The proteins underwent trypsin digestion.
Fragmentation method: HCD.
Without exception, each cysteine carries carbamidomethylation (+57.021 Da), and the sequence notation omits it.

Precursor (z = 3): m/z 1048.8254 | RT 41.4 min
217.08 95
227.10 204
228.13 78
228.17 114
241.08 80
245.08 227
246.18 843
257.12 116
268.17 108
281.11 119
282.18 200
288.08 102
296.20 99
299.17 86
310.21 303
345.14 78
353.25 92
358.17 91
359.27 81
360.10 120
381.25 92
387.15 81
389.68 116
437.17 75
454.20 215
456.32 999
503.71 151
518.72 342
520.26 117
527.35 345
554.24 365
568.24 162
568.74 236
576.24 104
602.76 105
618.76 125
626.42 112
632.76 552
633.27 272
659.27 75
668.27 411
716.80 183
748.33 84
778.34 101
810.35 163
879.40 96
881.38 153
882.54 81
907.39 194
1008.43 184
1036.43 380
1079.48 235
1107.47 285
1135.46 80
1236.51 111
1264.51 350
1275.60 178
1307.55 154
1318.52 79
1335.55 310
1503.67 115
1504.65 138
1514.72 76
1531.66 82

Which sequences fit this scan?
[Acetyl]-ADPEHREEEEAPVVGDDEDTGAQVAPIVK
Estimated confidence: confident

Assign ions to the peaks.
456.32 = y(4), 246.18 = y(2), 632.76 = b(10)²⁺, 668.27 = b(11)²⁺, 1264.51 = b(10), 527.35 = y(5), 1335.55 = b(11), 310.21 = int PIV, 1107.47 = a(9), 245.08 = int DE, 227.10 = int PE, 282.18 = int API, 716.80 = b(12)²⁺, 568.24 = b(9)²⁺, 1307.55 = a(11), 503.71 = b(8)²⁺, 360.10 = int DDE, 520.26 = int PEHR, 257.12 = int GAQ, 1503.67 = a(13), 228.17 = y(2)-H2O, 626.42 = y(6), 1236.51 = a(10), 268.17 = int APV, 288.08 = int GDD, 778.34 = int PEHREE, 296.20 = int PVV, 217.08 = int DT, 381.25 = int VAPI, 358.17 = int TGAQ, 299.17 = int AQV, 748.33 = b(6), 1531.66 = b(13), 387.15 = int VGDD, 882.54 = y(9), 359.27 = y(3), 1135.46 = b(9), 1318.52 = b(11)-NH3, 228.13 = int QV, 345.14 = int DTGA, 1514.72 = y(15), 659.27 = b(11)-H2O²⁺, 437.17 = b(4)-H2O

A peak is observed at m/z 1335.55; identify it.
m/z 1335.55 represents b(11), namely the first 11 residues (ADPEHREEEEA), charge 1+.

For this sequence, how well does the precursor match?
Referenced to the computed m/z of 1048.8250, the error is +0.4 ppm.